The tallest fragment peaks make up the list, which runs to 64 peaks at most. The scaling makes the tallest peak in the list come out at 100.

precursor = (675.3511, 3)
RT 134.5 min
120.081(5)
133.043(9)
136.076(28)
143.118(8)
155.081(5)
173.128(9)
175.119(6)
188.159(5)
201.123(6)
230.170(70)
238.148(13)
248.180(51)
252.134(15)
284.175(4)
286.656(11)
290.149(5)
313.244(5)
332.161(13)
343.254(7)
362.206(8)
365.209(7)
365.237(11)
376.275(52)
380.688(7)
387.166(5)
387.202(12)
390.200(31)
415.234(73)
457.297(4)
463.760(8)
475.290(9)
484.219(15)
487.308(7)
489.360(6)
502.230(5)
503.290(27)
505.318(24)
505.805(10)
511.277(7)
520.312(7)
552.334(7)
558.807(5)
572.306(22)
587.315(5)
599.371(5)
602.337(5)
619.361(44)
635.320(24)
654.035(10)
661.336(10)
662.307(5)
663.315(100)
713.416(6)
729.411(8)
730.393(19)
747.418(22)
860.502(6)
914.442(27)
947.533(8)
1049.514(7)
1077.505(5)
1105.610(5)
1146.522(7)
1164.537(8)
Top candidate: (tmt)-C(cam)IC(cam)PPGYSLQNEK(tmt) [99%]
PTMs: a TMT 6/10/11-plex tag on the N-terminus, carbamidomethylation on C1, carbamidomethylation on C3 and a TMT 6/10/11-plex tag on K13
Mass error: +2.1 ppm
Explained intensity: 61%
Protein: Fibrillin-1 (FBN1, P35555)
Organism: Homo sapiens
Precursor neutral mass: 2023.031 Da
What each peak is: 133.04: imm(C(cam)), 136.08: imm(Y), 155.08: PG internal, 173.13: SL-CO internal, 201.12: SL internal, 230.17: whole tag, 252.13: PPG internal, 362.21: a1, 365.21: y4-H2O^2+, 376.28: y1, 390.20: b1, 475.29: a2, 487.31: y2-H2O, 502.23: PPGYS internal, 503.29: b2, 505.32: y2, 602.34: y3-NH3, 619.36: y3, 635.32: a3, 663.32: b3, 729.41: y4-H2O, 730.39: y4-NH3, 747.42: y4, 860.50: y5, 914.44: b6, 947.53: y6, 1049.51: a7, 1077.51: b7, 1146.52: b8-H2O, 1164.54: b8

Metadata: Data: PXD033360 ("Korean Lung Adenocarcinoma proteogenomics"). Organism of origin: Homo sapiens. Sample conditions: material: lung tissue; clinical group: never-smoker lung adenocarcinoma without EGFR or ALK alteration; extract: tryptic peptides, high-pH reversed-phase fraction, global proteome; fraction: 1. Digestion enzyme: trypsin. For these measurements the instrument was Q Exactive and fragmentation was done by HCD.